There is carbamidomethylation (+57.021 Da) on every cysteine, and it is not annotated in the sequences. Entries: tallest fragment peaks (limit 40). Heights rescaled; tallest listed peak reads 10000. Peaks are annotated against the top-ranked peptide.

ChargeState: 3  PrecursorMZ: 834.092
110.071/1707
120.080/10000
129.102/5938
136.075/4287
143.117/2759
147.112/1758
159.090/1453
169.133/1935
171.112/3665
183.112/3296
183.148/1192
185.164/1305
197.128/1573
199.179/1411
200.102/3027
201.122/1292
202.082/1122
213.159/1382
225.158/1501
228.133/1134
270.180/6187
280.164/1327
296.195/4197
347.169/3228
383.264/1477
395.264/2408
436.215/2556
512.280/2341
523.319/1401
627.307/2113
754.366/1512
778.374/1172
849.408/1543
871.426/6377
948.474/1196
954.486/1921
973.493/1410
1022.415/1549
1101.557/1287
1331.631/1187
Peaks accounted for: {"y1": 147.112, "y6": 754.366, "y8": 954.486, "y9": 1101.557, "y11": 1331.631, "b2": 183.112, "b3": 296.195, "b4": 395.264, "b5": 523.319, "b9": 973.493, "y1-H2O": 129.102, "int(GLV)": 270.180, "immonium F": 120.080, "immonium Y": 136.075}
Rank 1: [+26.0157]-VGLVQFSDTPVTEFSLNTYQTK
ID confidence: 40%

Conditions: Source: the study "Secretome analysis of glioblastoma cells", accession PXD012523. Origin (species): Homo sapiens. Recorded for this sample: strain: LN308 glioblastoma cell line; material: conditioned medium (secretome); medium: serum-free DMEM; extract: ethanol-precipitated proteins, tryptic digest. Digested with trypsin. The mass spectrometer used was Q Exactive, with HCD as the fragmentation method.